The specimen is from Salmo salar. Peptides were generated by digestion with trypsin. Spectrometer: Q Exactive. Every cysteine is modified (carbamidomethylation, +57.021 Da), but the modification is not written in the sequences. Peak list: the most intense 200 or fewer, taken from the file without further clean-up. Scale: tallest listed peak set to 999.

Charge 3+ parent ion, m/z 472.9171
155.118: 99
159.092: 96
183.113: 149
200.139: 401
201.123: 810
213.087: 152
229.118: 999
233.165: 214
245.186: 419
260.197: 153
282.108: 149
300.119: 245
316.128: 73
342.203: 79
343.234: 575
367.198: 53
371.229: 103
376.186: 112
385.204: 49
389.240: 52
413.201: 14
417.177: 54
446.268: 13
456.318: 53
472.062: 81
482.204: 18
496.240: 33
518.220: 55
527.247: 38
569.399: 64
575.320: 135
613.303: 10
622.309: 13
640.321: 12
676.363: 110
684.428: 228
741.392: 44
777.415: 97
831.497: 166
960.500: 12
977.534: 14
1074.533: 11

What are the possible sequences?
NLPDSLTTWEIK
How sure: secure

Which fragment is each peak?
159.09 -> immonium W, 200.14 -> a2+, 260.20 -> y2+, 282.11 -> PDS-H2O internal, 300.12 -> PDS internal, 371.23 -> y3-H2O+, 389.24 -> y3+, 413.20 -> LPDS internal, 417.18 -> TWE internal, 527.25 -> b5+, 575.32 -> y4+, 640.32 -> b6+, 676.36 -> y5+, 777.42 -> y6+, 960.50 -> y8-NH3+, 977.53 -> y8+, 1074.53 -> y9-H2O+

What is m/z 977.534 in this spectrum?
m/z 977.534 represents y8+, namely the last 8 residues (SLTTWEIK), charge 1+.

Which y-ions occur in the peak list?
y2, y3, y4, y5, y6 and y8.

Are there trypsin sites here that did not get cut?
No missed cleavages.

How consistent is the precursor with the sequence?
The mass error is -0.1 ppm, as the calculated m/z is 472.9172.